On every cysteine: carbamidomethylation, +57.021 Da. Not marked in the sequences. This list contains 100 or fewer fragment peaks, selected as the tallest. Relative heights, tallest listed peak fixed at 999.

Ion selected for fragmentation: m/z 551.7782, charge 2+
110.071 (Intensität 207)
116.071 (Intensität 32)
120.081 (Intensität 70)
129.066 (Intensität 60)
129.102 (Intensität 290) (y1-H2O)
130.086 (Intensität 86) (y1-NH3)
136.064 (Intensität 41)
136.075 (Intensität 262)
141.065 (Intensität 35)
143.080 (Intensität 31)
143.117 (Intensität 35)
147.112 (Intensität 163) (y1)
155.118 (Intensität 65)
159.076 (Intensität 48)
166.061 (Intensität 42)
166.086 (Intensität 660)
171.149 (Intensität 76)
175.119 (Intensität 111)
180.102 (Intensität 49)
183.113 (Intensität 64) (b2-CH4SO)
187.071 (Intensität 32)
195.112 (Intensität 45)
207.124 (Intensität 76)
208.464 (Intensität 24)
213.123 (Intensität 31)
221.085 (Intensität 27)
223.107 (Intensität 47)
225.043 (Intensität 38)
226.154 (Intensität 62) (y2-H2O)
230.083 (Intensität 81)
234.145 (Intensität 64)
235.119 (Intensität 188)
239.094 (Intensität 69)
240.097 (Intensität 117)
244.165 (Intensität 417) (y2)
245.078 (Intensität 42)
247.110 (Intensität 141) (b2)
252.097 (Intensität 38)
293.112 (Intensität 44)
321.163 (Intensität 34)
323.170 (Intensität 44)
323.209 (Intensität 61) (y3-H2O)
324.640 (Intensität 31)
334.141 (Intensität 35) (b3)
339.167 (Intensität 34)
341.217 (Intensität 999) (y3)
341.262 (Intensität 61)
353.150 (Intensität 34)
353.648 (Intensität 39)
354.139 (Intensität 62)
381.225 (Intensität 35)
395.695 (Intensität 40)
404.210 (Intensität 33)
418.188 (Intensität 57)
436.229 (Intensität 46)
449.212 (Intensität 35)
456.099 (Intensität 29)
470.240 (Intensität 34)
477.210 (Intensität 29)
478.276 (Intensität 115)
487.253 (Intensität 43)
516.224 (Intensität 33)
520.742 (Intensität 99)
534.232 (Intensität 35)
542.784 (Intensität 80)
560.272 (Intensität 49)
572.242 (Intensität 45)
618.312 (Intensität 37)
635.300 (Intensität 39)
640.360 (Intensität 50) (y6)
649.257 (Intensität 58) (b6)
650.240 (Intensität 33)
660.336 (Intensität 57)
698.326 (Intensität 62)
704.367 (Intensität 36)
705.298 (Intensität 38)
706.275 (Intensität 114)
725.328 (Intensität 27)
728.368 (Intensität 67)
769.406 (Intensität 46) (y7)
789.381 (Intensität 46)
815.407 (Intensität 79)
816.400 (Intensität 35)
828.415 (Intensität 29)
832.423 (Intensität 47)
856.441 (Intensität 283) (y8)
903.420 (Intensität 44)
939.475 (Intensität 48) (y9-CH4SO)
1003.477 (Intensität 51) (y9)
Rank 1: VM(ox)SEEGLPPK
Posterior probability: 99%
Molecular formula: C47H79N11O17S
Monoisotopic mass: 1101.5376 Da
Bond coverage: 8 of 9
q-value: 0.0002

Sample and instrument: The sample was digested using trypsin. Instrument: Q Exactive, HCD.